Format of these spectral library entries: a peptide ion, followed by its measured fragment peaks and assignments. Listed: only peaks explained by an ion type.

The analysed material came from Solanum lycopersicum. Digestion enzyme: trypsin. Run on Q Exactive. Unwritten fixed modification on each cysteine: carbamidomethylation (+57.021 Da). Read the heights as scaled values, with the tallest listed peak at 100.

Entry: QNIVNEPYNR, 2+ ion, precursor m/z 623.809
m/z: 136.076 | y: 23 | annotation: Y immonium
m/z: 175.119 | y: 41 | annotation: y1+
m/z: 225.098 | y: 43 | annotation: b2-H2O+
m/z: 226.083 | y: 38 | annotation: b2-NH3+
m/z: 243.109 | y: 39 | annotation: b2+
m/z: 338.184 | y: 42 | annotation: b3-H2O+
m/z: 339.165 | y: 13 | annotation: b3-NH3+
m/z: 549.280 | y: 83 | annotation: y4+
m/z: 614.808 | y: 23 | annotation: precursor-H2O++
m/z: 678.319 | y: 15 | annotation: y5+
m/z: 792.361 | y: 100 | annotation: y6+
m/z: 891.432 | y: 86 | annotation: y7+
m/z: 1004.519 | y: 39 | annotation: y8+
Certainty: very likely, 90%

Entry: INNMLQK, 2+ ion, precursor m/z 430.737
m/z: 129.102 | y: 64 | annotation: y1-H2O+
m/z: 130.086 | y: 41 | annotation: y1-NH3+
m/z: 147.113 | y: 56 | annotation: y1+
m/z: 200.139 | y: 12 | annotation: a2+
m/z: 211.107 | y: 19 | annotation: b2-NH3+
m/z: 228.134 | y: 36 | annotation: b2+
m/z: 257.161 | y: 32 | annotation: y2-H2O+
m/z: 258.144 | y: 65 | annotation: y2-NH3+
m/z: 275.171 | y: 52 | annotation: y2+
m/z: 325.151 | y: 12 | annotation: b3-NH3+
m/z: 342.178 | y: 12 | annotation: b3+
m/z: 359.175 | y: 19 | annotation: int NML
m/z: 360.134 | y: 85 | annotation: int NNM
m/z: 388.256 | y: 44 | annotation: y3+
m/z: 456.192 | y: 11 | annotation: b4-NH3+
m/z: 473.220 | y: 20 | annotation: b4+
m/z: 519.295 | y: 26 | annotation: y4+
m/z: 616.314 | y: 14 | annotation: y5-NH3+
m/z: 633.339 | y: 48 | annotation: y5+
m/z: 730.353 | y: 41 | annotation: y6-NH3+
m/z: 747.383 | y: 100 | annotation: y6+
Certainty: near certain, 99%

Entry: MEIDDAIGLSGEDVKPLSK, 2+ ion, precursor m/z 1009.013
m/z: 129.102 | y: 9 | annotation: y1-H2O+
m/z: 147.113 | y: 4 | annotation: y1+
m/z: 233.096 | y: 17 | annotation: a2+
m/z: 234.145 | y: 20 | annotation: y2+
m/z: 261.090 | y: 61 | annotation: b2+
m/z: 302.100 | y: 9 | annotation: int DDA
m/z: 344.144 | y: 5 | annotation: int IDD
m/z: 358.160 | y: 5 | annotation: int EID
m/z: 374.176 | y: 10 | annotation: b3+
m/z: 415.182 | y: 18 | annotation: int IDDA
m/z: 444.280 | y: 75 | annotation: y4+
m/z: 572.379 | y: 20 | annotation: y5+
m/z: 586.219 | y: 5 | annotation: b5-H2O+
m/z: 604.233 | y: 7 | annotation: b5+
m/z: 671.447 | y: 25 | annotation: y6+
m/z: 675.266 | y: 33 | annotation: b6+
m/z: 845.369 | y: 7 | annotation: b8+
m/z: 972.542 | y: 23 | annotation: y9+
m/z: 1059.568 | y: 46 | annotation: y10+
m/z: 1172.651 | y: 17 | annotation: y11+
m/z: 1211.656 | y: 6 | annotation: y12-H2O+
m/z: 1229.669 | y: 100 | annotation: y12+
m/z: 1342.759 | y: 34 | annotation: y13+
m/z: 1413.786 | y: 7 | annotation: y14+
m/z: 1414.800 | y: 9 | annotation: y14+ 13C
Certainty: near certain, 99%

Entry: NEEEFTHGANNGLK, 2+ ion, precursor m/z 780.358
m/z: 129.102 | y: 24 | annotation: y1-H2O+
m/z: 130.086 | y: 17 | annotation: y1-NH3+
m/z: 147.112 | y: 54 | annotation: y1+
m/z: 216.098 | y: 54 | annotation: a2+
m/z: 244.093 | y: 56 | annotation: b2+
m/z: 356.108 | y: 14 | annotation: b3-NH3+
m/z: 373.135 | y: 17 | annotation: b3+
m/z: 502.179 | y: 17 | annotation: b4+
m/z: 673.371 | y: 89 | annotation: y7+
m/z: 771.845 | y: 23 | annotation: precursor-NH3++
m/z: 810.417 | y: 100 | annotation: y8+
m/z: 911.466 | y: 67 | annotation: y9+
m/z: 1058.535 | y: 23 | annotation: y10+
m/z: 1300.510 | y: 17 | annotation: b12+
m/z: 1316.635 | y: 21 | annotation: y12+
Certainty: near certain, 99%